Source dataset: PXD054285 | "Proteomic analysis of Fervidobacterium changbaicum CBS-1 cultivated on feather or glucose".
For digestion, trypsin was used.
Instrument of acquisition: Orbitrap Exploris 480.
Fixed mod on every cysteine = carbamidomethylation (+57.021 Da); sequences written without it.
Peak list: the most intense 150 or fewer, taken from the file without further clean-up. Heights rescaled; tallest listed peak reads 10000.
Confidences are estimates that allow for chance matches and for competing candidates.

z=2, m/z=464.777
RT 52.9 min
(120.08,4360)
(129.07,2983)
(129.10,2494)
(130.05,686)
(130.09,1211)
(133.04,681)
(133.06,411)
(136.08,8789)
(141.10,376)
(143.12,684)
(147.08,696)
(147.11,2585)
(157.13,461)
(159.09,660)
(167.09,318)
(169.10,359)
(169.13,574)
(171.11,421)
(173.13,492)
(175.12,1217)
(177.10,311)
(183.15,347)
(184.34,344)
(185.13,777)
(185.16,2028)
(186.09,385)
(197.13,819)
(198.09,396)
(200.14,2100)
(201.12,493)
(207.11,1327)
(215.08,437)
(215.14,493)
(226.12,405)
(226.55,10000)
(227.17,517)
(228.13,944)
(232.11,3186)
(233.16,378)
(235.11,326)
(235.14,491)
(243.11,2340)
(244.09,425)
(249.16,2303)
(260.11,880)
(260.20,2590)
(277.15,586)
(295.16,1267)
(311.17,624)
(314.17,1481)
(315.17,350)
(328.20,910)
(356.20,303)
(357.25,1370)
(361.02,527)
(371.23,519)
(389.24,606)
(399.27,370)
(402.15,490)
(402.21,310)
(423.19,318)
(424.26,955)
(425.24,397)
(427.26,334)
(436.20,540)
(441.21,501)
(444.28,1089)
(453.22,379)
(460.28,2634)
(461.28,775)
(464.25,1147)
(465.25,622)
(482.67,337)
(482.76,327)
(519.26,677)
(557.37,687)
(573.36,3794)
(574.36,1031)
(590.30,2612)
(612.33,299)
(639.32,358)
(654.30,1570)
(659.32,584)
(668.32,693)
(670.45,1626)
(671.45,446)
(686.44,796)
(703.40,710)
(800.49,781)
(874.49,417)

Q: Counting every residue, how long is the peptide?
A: Residues: 9.

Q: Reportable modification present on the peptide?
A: No modifications to list.

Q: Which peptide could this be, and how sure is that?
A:
  GANIIAEIK: 99%

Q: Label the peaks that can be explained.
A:
b2 129.07
y1-H2O 129.10
y1-NH3 130.09
y1 147.11
b3 243.11
y2 260.20
IAE internal 314.17
IAE internal iso1 315.17
a4 328.20
b4 356.20
y3-H2O 371.23
y3 389.24
IIAE internal 427.26
y4 460.28
y4 iso1 461.28
y5 573.36
y6 686.44
y7 800.49

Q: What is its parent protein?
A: 3-oxoacyl-[acyl-carrier-protein] synthase 2 (fabF, A0ABX5QQF9), residues 249 to 257.

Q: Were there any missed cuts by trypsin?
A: Missed cleavages: none.